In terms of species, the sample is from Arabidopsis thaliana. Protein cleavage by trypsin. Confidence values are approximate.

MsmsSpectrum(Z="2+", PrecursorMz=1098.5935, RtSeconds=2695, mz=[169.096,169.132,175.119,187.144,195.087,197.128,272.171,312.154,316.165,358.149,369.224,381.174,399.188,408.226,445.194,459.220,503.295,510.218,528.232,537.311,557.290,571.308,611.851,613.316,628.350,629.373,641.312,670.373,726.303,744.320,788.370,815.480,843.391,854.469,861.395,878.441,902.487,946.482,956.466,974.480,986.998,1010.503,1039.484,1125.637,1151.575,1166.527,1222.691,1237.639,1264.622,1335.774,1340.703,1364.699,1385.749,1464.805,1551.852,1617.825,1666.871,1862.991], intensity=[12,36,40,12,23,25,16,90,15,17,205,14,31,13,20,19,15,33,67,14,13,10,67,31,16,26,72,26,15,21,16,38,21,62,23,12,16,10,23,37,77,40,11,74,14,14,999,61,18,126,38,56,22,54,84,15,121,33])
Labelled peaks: 169.096 (b2-H2O), 169.132 (PV-CO internal), 175.119 (y1), 197.128 (PV internal), 272.171 (y2), 312.154 (PVD internal), 316.165 (b3-H2O), 369.224 (y3), 399.188 (PVDS internal), 408.226 (PPNV internal), 445.194 (DSEL internal), 459.220 (FPVD internal), 528.232 (PVDSE internal), 611.851 (y11²⁺), 629.373 (y5), 641.312 (PVDSEL internal), 815.480 (y7), 843.391 (b8-H2O), 861.395 (b8), 946.482 (a9), 956.466 (b9-H2O), 974.480 (b9), 1125.637 (y10), 1222.691 (y11), 1264.622 (b12-H2O), 1335.774 (y12), 1464.805 (y13), 1551.852 (y14), 1666.871 (y15), 1862.991 (y17)
Peptide call: VSFPVDSELPPNVSVFIPPR
Conf.: secure
Theoretical neutral mass: 2195.1627 Da; Error: +4.5 ppm; Bonds covered: 12 of 19; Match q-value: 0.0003